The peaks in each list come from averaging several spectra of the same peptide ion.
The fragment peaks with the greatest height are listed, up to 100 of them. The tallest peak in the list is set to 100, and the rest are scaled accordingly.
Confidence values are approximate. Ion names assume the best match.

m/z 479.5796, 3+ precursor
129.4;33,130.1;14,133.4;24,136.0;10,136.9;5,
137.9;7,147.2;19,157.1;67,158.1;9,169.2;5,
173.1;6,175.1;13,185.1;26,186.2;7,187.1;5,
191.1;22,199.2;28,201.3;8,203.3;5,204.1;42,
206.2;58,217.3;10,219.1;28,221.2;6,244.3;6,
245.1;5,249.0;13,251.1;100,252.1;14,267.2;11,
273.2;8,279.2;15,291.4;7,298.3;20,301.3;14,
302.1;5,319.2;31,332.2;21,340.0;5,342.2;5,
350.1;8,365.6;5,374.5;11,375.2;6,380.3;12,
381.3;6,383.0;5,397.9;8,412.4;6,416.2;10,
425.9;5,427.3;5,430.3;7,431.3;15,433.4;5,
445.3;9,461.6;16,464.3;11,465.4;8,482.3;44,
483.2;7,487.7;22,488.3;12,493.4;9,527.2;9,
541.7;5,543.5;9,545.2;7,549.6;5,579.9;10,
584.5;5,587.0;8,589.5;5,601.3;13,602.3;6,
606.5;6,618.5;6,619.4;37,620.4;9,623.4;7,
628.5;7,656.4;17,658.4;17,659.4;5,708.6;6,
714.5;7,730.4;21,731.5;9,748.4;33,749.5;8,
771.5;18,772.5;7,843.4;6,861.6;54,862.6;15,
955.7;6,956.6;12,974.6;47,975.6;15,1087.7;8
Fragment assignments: y1 = 147.2, y2 = 204.1, y3 = 319.2, y4 = 482.3, y5 = 619.4, y6 = 748.4, y7 = 861.6, y7++ = 431.3, y8 = 974.6, y8++ = 487.7, y9 = 1087.7, y10++ = 579.9, b2 = 279.2, b3 = 350.1, b8 = 955.7, y3-H2O = 301.3, y5-H2O = 601.3, y6-H2O = 730.4, b3-H2O = 332.2, b4-H2O = 445.3, a2 = 251.1, y4 M+1 = 483.2, y5 M+1 = 620.4, y6-H2O M+1 = 731.5, y6 M+1 = 749.5, y7 M+1 = 862.6, y8 M+1 = 975.6
Candidates, best first:
* MFAILLEHYN[Deamidated]GK (0.99)
Modifications: deamidation on N10 | Formula: C67H101N15O18S | Calculated mass: 1435.7170 Da | Share of listed intensity explained: 43%

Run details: Taxonomy: Zea mays. These are HCD spectra. Fragment m/z values are accurate only to about 0.5.